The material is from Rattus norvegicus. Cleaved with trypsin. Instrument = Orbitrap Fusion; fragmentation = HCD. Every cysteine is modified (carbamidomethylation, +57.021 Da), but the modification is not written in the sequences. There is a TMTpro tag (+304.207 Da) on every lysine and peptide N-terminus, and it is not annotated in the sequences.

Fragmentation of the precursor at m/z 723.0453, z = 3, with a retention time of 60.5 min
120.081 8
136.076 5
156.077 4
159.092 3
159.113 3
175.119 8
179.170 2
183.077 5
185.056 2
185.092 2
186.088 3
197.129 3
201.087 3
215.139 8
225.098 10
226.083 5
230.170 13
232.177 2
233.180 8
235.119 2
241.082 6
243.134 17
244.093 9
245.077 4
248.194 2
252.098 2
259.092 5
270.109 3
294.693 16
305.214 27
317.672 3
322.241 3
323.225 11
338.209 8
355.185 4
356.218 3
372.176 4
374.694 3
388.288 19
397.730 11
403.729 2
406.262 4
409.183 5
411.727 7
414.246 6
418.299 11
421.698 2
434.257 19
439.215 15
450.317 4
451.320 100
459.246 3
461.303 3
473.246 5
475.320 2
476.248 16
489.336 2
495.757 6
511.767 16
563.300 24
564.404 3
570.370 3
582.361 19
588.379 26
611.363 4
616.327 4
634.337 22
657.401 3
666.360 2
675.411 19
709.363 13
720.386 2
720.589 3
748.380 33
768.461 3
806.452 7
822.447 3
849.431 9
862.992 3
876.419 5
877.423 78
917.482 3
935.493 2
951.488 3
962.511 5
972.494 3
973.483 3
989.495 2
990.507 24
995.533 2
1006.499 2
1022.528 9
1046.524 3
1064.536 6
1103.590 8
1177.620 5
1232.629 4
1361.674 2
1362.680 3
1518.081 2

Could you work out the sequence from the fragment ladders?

The 3+ precursor ion, m/z 723.0453, has neutral mass 2166.114 Da.

With water plus a proton (19.018) as the starting point, the y ladder from the C-terminus reads:
y1 451.320: +432.302 = K(+304.21)
y2 588.379: +137.059 = H
y3 675.411: +87.032 = S
y4 806.452: +131.041 = M
y5 935.493: +129.041 = E
y6 1064.536: +129.043 = E
y7 1177.620: +113.084 = L/I
Last y ion to whole peptide (MH+): 989.50 = residues left unassigned

The b series goes from the N-terminus, and its starting value is a proton (1.007):
b1 434.257: +433.250 = E with the terminal +304.21
b2 563.300: +129.043 = E
b3 634.337: +71.037 = A
b4 748.380: +114.043 = N
b5 877.423: +129.043 = E
b6 990.507: +113.084 = L/I
b7 1103.590: +113.083 = L/I
b8 1232.629: +129.039 = E
b9 1361.674: +129.045 = E

The peptide EEANEILEEMSHK is the match, with a theoretical mass of 2166.112 Da. The ladders do not distinguish L from I.

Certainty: almost certain
Ion assignments:
451.32 → y1
588.38 → y2
294.69 → y2^2
675.41 → y3
338.21 → y3^2
806.45 → y4
403.73 → y4^2
935.49 → y5
1064.54 → y6
1177.62 → y7
434.26 → b1
563.30 → b2
634.34 → b3
748.38 → b4
877.42 → b5
990.51 → b6
1103.59 → b7
1232.63 → b8
1361.67 → b9
570.37 → y2-H2O
657.40 → y3-H2O
917.48 → y5-H2O
459.25 → y5-H2O^2
1046.52 → y6-H2O
616.33 → b3-H2O
972.49 → b6-H2O
973.48 → b6-NH3
406.26 → a1
720.39 → a4
849.43 → a5
962.51 → a6
183.08 → internal-EA-H2O
186.09 → internal-AN
201.09 → internal-EA
215.14 → internal-EI-CO
225.10 → internal-SH
226.08 → internal-NE-H2O
241.08 → internal-EE-H2O
243.13 → internal-EI
244.09 → internal-NE
259.09 → internal-EE
356.22 → internal-EIL
372.18 → internal-LEE
305.21 → intact tag
1362.68 → b9 isotope